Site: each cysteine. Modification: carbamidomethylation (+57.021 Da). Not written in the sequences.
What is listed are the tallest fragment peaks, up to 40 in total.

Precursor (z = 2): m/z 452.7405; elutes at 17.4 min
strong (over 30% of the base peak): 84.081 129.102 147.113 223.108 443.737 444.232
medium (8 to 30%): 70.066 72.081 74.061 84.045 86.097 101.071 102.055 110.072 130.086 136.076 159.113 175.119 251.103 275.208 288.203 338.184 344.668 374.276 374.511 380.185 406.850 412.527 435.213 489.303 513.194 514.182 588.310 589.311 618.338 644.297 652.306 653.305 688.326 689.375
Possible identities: {"QSAEDVKK": 0.99}
Modifications: none; Chemical formula: C37H65N11O15; Calculated mass: 903.4662 Da; Bond coverage: 5 of 7; Measured neutral mass: 903.466 Da
Ion assignments: y1 147.11, y2 275.21, y3 374.28, y4 489.30, y6 689.38, y1-H2O 129.10, y1-NH3 130.09, b5-H2O 513.19, b5-NH3 514.18, a1 101.07, precursor-H2O^2 443.74, immonium V 72.08, immonium E-H2O 84.05, immonium K-NH3 84.08, immonium E 102.06

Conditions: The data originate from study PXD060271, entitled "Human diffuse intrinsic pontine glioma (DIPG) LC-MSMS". Origin (species): Homo sapiens. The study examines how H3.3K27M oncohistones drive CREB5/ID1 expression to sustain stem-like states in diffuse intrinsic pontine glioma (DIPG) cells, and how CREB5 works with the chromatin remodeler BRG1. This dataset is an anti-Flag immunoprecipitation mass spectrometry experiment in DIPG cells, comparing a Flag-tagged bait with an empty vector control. Sample details: material: cells; extract: anti-Flag immunoprecipitation. Proteins were proteolysed with trypsin. How were the spectra acquired? On Q Exactive HF, using HCD.